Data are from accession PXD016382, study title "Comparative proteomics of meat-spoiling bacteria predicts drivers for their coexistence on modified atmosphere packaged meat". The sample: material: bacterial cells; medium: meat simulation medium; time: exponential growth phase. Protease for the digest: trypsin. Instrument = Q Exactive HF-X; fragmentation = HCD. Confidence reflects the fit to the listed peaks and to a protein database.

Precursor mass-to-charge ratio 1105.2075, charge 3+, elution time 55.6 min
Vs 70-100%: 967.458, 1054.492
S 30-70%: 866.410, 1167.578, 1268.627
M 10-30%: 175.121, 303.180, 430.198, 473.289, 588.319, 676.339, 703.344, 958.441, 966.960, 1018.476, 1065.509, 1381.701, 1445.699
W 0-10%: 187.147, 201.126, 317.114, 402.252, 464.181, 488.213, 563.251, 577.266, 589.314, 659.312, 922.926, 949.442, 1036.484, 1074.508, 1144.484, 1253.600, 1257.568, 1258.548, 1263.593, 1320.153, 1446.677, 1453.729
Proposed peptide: LSNDFVLSSDHMVNTSNALTLSTYDDAVQR 0.99
Chemical formula: C140H221N39O52S
Calculated mass: 3312.5568 Da
Mass error: +13.2 ppm
Bonds covered: 17 of 29
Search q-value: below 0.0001
Residues whose order the peaks leave open: L1-S2, N3-D4, L7-V13, N14-A18
Fragment assignments: y9 1054.492, y8 967.458, y11 1268.627, y10 1167.578, y7 866.410, y12 1381.701, y4 473.289, y6 703.344, b18++ 966.960, y5 588.319, y2 303.180, b6 676.339, b4 430.198, y1 175.121, b18-NH3++ 958.441, b20-NH3++ 1065.509, b13 1445.699, b5 577.266, internal SND 317.114, y9-H2O 1036.484, y3 402.252, b2 201.126, b6-NH3 659.312, b17-NH3++ 922.926, y8-H2O 949.442, internal SNDF 464.181